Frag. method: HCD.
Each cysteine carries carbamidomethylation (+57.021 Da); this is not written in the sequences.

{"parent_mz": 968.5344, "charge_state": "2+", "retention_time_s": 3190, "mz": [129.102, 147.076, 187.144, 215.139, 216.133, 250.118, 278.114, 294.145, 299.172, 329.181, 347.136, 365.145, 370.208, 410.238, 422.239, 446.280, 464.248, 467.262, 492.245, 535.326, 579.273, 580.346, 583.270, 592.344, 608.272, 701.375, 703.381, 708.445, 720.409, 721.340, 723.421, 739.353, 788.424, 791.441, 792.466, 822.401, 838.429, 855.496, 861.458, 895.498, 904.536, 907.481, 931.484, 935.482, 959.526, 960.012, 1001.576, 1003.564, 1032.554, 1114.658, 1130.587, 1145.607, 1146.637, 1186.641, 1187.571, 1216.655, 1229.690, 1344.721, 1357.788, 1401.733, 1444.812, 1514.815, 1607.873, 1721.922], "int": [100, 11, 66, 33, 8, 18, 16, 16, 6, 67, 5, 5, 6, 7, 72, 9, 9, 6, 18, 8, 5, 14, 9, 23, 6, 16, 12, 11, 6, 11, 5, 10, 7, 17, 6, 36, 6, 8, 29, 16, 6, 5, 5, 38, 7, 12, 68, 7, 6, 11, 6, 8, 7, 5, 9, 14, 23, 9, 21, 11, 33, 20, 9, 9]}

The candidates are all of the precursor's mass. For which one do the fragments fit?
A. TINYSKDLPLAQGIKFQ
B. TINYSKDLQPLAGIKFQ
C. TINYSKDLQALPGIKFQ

The peptide is TINYSKDLPLAQGIKFQ (A). Per candidate, the matched b and y ions number 29 for A, 24 for B and 24 for C.

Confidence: 99%
Fragment matches: 147.08 = y1; 187.14 = a2; 215.14 = b2; 216.13 = int(SK); 250.12 = int(NY-CO); 278.11 = int(NY); 294.15 = y2; 299.17 = int(QGI); 329.18 = b3; 347.14 = int(NYS-H2O); 365.15 = int(NYS); 370.21 = int(LAQG); 410.24 = int(PLAQ); 422.24 = y3; 464.25 = a4; 467.26 = int(PLAQG); 492.25 = b4; 535.33 = y4; 579.27 = b5; 580.35 = int(PLAQGI); 592.34 = y5; 701.38 = b13++; 703.38 = y6-NH3; 720.41 = y6; 791.44 = y7; 822.40 = b7; 861.46 = y15++; 895.50 = b16++; 904.54 = y8; 935.48 = b8; 959.53 = parent-H2O++; 960.01 = parent-NH3++; 1001.58 = y9; 1114.66 = y10; 1145.61 = b10; 1216.66 = b11; 1229.69 = y11; 1344.72 = b12; 1357.79 = y12; 1401.73 = b13; 1444.81 = y13; 1514.82 = b14; 1607.87 = y14; 1721.92 = y15